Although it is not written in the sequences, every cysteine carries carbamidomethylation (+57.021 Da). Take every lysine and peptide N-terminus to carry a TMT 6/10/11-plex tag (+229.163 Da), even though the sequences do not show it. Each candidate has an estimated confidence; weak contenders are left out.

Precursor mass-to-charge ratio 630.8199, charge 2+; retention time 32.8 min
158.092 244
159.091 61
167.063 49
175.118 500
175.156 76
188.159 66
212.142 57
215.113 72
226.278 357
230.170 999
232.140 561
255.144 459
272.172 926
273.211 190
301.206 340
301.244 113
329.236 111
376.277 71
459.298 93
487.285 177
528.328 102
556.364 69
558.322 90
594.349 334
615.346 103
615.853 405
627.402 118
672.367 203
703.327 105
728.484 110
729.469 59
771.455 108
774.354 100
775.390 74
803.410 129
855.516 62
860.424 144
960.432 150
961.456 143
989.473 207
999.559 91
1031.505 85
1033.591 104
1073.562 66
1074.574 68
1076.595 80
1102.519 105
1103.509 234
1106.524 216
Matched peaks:
ion	m/z
y(1)-NH3	158.092
immonium W	159.091
y(1)	175.118
tag ion	230.170
y(2)-NH3	255.144
y(2)	272.172
a(1)	273.211
b(1)	301.206
a(2)	459.298
b(2)	487.285
b(3)	558.322
b(4)	615.346
b(5)	672.367
y(7)	703.327
y(8)	774.354
b(6)	803.410
b(7)	860.424
y(9)	960.432
b(8)	989.473
Call: AWAGGMGEPR 0.99
Molecular formula: C52[13C]4H86N15[15N]O15S
Theoretical neutral mass: 1259.6284 Da
Mass error: -2.5 ppm
Intensity explained: 56%
From protein: Probable N-acetyltransferase 14 (NAT14, Q8WUY8)
Neutral mass: 1259.625 Da

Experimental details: Derived from Homo sapiens. Sample details: strain: SaOS-2; material: osteosarcoma cells; tmt mix: MST4 overexpression and empty vector control, three replicates each. Proteins were proteolysed with trypsin. The spectra come from Orbitrap Fusion, and fragmentation was by HCD.